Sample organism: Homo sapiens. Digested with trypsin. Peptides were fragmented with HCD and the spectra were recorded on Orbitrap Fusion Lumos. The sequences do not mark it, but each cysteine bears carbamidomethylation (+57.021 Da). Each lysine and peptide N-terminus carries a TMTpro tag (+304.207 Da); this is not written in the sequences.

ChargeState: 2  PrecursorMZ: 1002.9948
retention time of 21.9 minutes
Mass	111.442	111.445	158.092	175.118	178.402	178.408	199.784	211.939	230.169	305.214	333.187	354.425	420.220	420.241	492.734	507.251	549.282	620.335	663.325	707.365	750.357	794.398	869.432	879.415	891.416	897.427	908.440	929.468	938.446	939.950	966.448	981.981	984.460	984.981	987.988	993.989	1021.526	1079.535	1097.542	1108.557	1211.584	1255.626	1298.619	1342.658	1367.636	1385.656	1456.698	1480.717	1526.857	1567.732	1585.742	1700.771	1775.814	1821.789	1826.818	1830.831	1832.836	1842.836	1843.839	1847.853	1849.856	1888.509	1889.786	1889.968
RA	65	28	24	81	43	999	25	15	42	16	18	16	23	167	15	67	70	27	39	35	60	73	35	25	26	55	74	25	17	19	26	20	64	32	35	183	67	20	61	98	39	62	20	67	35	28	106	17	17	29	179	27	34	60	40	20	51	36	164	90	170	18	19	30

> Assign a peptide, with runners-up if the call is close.
- DENSFSLNSSISSSAR (confidence 0.99)

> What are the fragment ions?
993.989 (parent-H2O(2+)), 420.241 (b1), 1456.698 (y14), 1108.557 (y11), 175.118 (y1), 908.440 (y9), 794.398 (y8), 549.282 (b2), 507.251 (y5), 1342.658 (y13), 1021.526 (y10), 984.460 (b6), 1255.626 (y12), 1097.542 (b7), 750.357 (b4), 897.427 (b5), 1211.584 (b8), 663.325 (b3), 869.432 (a5), 707.365 (y7), 1367.636 (b10-H2O), 1385.656 (b10), 620.335 (y6), 966.448 (b6-H2O), 891.416 (y9-NH3), 879.415 (b5-H2O), 158.092 (y1-NH3), 420.220 (y4), 1079.535 (b7-H2O), 1298.619 (b9), 333.187 (y3), 1480.717 (b11-H2O), 305.214 (intact tag)